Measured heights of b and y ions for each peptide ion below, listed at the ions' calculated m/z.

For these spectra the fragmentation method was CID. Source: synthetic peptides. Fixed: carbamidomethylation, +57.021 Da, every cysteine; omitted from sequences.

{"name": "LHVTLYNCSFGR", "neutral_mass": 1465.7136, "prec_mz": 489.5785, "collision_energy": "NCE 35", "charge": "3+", "Mz": [175.119, 190.108, 232.140, 233.624, 251.150, 282.679, 313.639, 350.219, 364.211, 370.661, 379.209, 421.232, 451.266, 452.193, 466.241, 501.247, 508.735, 544.763, 559.258, 564.350, 608.793, 618.298, 626.271, 646.808, 677.322, 727.414, 740.314, 841.457, 1001.487], "abundance": [2, 1, 21, 5, 10, 2, 24, 23, 22, 43, 78, 44, 7, 22, 100, 52, 3, 45, 4, 43, 4, 9, 55, 2, 6, 33, 16, 14, 1], "assignment": ["y1", "y3++", "y2", "y4++", "b2", "b5++", "y5++", "b3", "b6++", "y6++", "y3", "b7++", "b4", "y7++", "y4", "b8++", "y8++", "b9++", "y9++", "b5", "y10++", "b10++", "y5", "b11++", "y11++", "b6", "y6", "b7", "b8"]}

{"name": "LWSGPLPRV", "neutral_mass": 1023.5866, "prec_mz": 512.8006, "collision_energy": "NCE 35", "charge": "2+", "Mz": [291.192, 300.171, 363.219, 371.240, 387.203, 444.224, 454.261, 456.259, 484.324, 581.377, 638.398, 654.361, 725.430, 907.515, 911.510], "abundance": [1, 48, 6, 13, 9, 7, 14, 5, 6, 19, 18, 6, 100, 13, 1], "assignment": ["y5++", "b2", "y7++", "y3", "b3", "b4", "b8++", "y8++", "y4", "y5", "y6", "b6", "y7", "b8", "y8"]}

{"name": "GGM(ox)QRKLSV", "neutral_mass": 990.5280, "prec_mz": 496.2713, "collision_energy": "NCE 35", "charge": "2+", "Mz": [205.118, 262.086, 318.202, 337.674, 365.732, 390.144, 394.216, 437.732, 439.250, 467.761, 546.245, 602.398, 674.340, 730.457, 787.424], "abundance": [15, 3, 4, 7, 3, 3, 100, 59, 14, 4, 5, 5, 24, 5, 16], "assignment": ["y2", "b3", "y3", "b6++", "y6++", "b4", "b7++", "b8++", "y7++", "y8++", "b5", "y5", "b6", "y6", "b7"]}

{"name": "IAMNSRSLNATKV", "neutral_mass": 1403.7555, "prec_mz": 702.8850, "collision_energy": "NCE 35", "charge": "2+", "Mz": [246.181, 323.200, 337.176, 347.229, 366.716, 380.692, 418.266, 430.212, 488.283, 494.256, 517.244, 529.774, 532.309, 545.304, 580.298, 610.824, 644.346, 645.393, 646.343, 673.345, 732.425, 760.377, 873.461, 888.526, 975.558, 987.504, 1058.541, 1089.601, 1159.589, 1220.642, 1287.684], "abundance": [8, 1, 1, 7, 2, 2, 8, 2, 9, 3, 4, 9, 8, 4, 7, 19, 28, 13, 34, 17, 6, 6, 20, 2, 9, 30, 46, 7, 100, 5, 2], "assignment": ["y2", "y6++", "b6++", "y3", "y7++", "b7++", "y4", "b4", "y9++", "b9++", "b5", "b10++", "y5", "y10++", "b11++", "y11++", "b12++", "y6", "y12++", "b6", "y7", "b7", "b8", "y8", "y9", "b9", "b10", "y10", "b11", "y11", "b12"]}

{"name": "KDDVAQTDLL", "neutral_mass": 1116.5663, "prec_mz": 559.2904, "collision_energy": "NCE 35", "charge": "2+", "Mz": [244.129, 245.186, 329.164, 359.156, 360.213, 458.225, 461.261, 493.743, 529.262, 589.319, 657.320, 660.356, 758.368, 759.425, 873.395, 874.452, 986.479], "abundance": [3, 13, 1, 2, 5, 56, 40, 100, 47, 23, 69, 39, 21, 9, 54, 21, 76], "assignment": ["b2", "y2", "b6++", "b3", "y3", "b4", "y4", "b9++", "b5", "y5", "b6", "y6", "b7", "y7", "b8", "y8", "b9"]}

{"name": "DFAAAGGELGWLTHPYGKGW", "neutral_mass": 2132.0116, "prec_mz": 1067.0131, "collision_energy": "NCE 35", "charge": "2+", "Mz": [334.140, 390.214, 405.177, 447.235, 476.214, 533.235, 590.257, 610.298, 707.351, 713.841, 719.299, 762.367, 772.388, 800.899, 829.410, 832.384, 843.899, 844.410, 864.928, 872.410, 889.405, 900.447, 936.457, 945.458, 964.968, 1009.500, 1058.542, 1075.484, 1188.568, 1244.621, 1289.616, 1301.643, 1414.727, 1426.675, 1523.728, 1543.769, 1600.791, 1657.812, 1686.791, 1728.849, 1743.812, 1799.886], "abundance": [6, 4, 6, 15, 5, 4, 3, 10, 100, 1, 12, 2, 1, 3, 16, 10, 1, 22, 20, 4, 8, 24, 18, 33, 18, 41, 16, 8, 10, 19, 9, 51, 26, 47, 1, 6, 9, 22, 8, 9, 2, 2], "assignment": ["b3", "y3", "b4", "y4", "b5", "b6", "b7", "y5", "y6", "b14++", "b8", "b15++", "y13++", "y14++", "y15++", "b9", "b16++", "y7", "y16++", "b17++", "b10", "y17++", "b18++", "y8", "b19++", "y19++", "y9", "b11", "b12", "y10", "b13", "y11", "y12", "b14", "b15", "y13", "y14", "y15", "b16", "y16", "b17", "y17"]}

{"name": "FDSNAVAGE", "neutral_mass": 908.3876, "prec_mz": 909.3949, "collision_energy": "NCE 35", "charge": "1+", "Mz": [350.135, 375.187, 446.225, 464.178, 535.215, 560.267, 634.283, 647.299, 705.320, 762.326], "abundance": [1, 3, 8, 14, 26, 2, 100, 9, 76, 33], "assignment": ["b3", "y4", "y5", "b4", "b5", "y6", "b6", "y7", "b7", "y8"]}